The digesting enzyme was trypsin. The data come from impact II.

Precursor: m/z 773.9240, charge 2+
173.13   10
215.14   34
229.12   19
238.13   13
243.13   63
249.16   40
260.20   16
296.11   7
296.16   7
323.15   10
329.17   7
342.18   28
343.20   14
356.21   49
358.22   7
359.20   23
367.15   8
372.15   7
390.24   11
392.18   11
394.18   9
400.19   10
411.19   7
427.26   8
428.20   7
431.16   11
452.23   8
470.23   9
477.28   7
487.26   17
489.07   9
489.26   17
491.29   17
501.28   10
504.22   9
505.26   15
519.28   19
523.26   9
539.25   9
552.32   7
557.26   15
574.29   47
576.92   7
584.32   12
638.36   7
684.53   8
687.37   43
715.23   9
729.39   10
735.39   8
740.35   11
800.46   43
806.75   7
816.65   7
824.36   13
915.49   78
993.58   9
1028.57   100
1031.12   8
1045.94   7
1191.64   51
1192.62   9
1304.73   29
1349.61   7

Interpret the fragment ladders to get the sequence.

In neutral form, the 2+ precursor at m/z 773.9240 has a mass of 1545.833 Da.

y ions, from the C-terminus, starting at water plus a proton (19.018):
y? 359.20: +340.18 = a gap (residues unknown)
y? 487.26: +128.06 = Q
y? 574.29: +87.03 = S
y? 687.37: +113.08 = L/I
y? 800.46: +113.09 = L/I
y? 915.49: +115.03 = D
y? 1028.57: +113.08 = L/I
y? 1191.64: +163.07 = Y
y? 1304.73: +113.09 = L/I
Interval from the last y ion to the full peptide (MH+): 242.11 = a gap, perhaps E + L/I, or N + Q

For the b series, read from the N-terminus and start from a proton (1.007):
b2 243.13: +242.12 = a gap, perhaps E + L/I, or K + N
b3 356.21: +113.08 = L/I
b4 519.28: +163.07 = Y

Combined: <242.12>LYLDLLSQ<340.18>. These steps give only the mass of each gap. L = Leu or Ile.

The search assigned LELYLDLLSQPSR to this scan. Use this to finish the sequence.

LE weighs 242.127, for the gap of 242.12.
PSR weighs 340.186, for the gap of 340.18.
Its calculated mass is 1545.840 Da, and the precursor gives 1545.833.

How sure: very strong
Marked peaks: 215.14 = a2; 243.13 = b2; 342.18 = y3-NH3; 356.21 = b3; 359.20 = y3; 392.18 = internal-YLD; 470.23 = y4-NH3; 487.26 = y4; 491.29 = a4; 501.28 = b4-H2O; 505.26 = internal-LYLD; 519.28 = b4; 557.26 = y5-NH3; 574.29 = y5; 687.37 = y6; 729.39 = b6-H2O; 800.46 = y7; 915.49 = y8; 1028.57 = y9; 1191.64 = y10; 1304.73 = y11